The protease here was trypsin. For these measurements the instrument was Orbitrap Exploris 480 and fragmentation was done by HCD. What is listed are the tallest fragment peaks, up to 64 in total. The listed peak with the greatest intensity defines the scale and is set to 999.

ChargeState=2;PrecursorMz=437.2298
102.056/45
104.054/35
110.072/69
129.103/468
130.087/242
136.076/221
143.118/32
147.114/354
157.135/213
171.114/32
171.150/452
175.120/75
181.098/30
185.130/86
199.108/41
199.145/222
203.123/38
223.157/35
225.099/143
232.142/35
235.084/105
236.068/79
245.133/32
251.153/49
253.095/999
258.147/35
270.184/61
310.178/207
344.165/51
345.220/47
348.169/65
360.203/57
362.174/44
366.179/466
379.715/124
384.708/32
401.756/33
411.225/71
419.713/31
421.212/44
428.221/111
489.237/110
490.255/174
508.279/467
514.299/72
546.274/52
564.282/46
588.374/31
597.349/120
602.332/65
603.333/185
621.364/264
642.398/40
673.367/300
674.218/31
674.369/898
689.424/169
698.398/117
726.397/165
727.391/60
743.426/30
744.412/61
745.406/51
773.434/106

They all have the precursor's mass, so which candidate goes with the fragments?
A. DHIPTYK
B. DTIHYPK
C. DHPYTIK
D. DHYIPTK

A fits best.

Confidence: very high, 99%
Fragment ions:
y1 147.114
y2 310.178
y3 411.225
y4 508.279
y5 621.364
y6^2 379.715
b2 253.095
b3 366.179
b5 564.282
y1-H2O 129.103
y1-NH3 130.087
b2-H2O 235.084
b3-H2O 348.169
b5-H2O 546.274
a2 225.099
p-H2O^2 428.221
PT-CO internal 171.114
PT-H2O internal 181.098
PT internal 199.108
HI-CO internal 223.157
HI internal 251.153
PTY-H2O internal 344.165
PTY internal 362.174
imm(H) 110.072
imm(Y) 136.076